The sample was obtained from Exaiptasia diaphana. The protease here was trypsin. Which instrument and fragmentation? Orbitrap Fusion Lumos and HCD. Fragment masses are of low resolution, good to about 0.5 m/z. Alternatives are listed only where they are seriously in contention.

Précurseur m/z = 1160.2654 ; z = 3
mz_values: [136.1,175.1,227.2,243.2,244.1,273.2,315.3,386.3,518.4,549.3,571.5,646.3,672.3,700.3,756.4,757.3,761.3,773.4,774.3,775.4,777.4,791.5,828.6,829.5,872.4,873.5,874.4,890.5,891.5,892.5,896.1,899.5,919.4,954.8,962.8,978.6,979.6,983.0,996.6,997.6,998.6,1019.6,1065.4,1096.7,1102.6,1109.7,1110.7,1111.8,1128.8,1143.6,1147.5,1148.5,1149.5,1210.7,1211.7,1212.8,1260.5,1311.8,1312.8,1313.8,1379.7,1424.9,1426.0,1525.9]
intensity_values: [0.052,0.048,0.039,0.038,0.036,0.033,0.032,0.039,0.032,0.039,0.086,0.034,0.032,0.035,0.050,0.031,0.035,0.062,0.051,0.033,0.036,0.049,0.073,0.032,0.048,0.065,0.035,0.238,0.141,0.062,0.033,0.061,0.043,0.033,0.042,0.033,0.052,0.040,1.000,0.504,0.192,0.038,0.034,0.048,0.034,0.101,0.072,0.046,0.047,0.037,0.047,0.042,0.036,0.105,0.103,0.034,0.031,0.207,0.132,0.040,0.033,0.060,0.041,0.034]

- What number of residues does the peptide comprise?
  32 amino acid residues.

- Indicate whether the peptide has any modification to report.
  No, nothing to report.

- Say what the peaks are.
  y1 +R	175.1
y5	571.5
y8 +GAE	828.6
y10 +PA	996.6
y11 +I	1109.7
y12 +T	1210.7
y13 +T	1311.8
y14 +I	1424.9
y15 +T	1525.9
b3 +ISN	315.3
b4 +A	386.3
b5 +Y	549.3
b7 +NK	791.5
b8 +V	890.5
b10 +PD	1102.6
b12 +YN	1379.7
y10-H2O	978.6
y10-NH3	979.6
b6-NH3	646.3
b7-H2O	773.4
b8-H2O	872.4
b8-NH3	873.5
imm Y	136.1
y8 isotope	829.5
b8-NH3 isotope	874.4
b8 isotope	891.5
y10 isotope	997.6
y11 isotope	1110.7
y13 isotope	1312.8
y14 isotope	1426.0

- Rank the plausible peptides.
  * ISNAYNKVPDYNGPEYQTITTIPAGAEGILIR	high, 99%

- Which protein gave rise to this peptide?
  Peptidase M12B domain-containing protein (A0A913XMS5), residues 703 to 734.

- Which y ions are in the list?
  y1, y5, y8, y10, y11, y12, y13, y14 and y15.